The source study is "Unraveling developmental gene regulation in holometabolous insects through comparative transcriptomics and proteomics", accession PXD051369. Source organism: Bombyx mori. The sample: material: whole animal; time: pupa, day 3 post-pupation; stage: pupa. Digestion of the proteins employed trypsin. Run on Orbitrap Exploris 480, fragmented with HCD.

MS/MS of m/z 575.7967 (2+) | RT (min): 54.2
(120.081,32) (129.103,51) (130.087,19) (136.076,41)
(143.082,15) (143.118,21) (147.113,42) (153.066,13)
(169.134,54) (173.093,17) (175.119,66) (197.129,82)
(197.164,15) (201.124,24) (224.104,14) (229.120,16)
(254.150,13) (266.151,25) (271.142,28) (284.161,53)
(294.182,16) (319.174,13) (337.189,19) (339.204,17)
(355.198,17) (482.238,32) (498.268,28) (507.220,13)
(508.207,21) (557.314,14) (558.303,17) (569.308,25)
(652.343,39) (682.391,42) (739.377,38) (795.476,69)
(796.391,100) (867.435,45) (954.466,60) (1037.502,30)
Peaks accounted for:
136.076: Imm-Y
169.134: a2
175.119: y1
197.129: b2
266.151: b3-H2O
284.161: b3
319.174: y3
337.189: b4-H2O
355.198: b4
482.238: y4
652.343: y6
739.377: y7
796.391: y8
867.435: y9
954.466: y10
Shortlist:
  [+26.0157]-IGSAGSGIYSGR 0.75
Observed mass: 1149.579 Da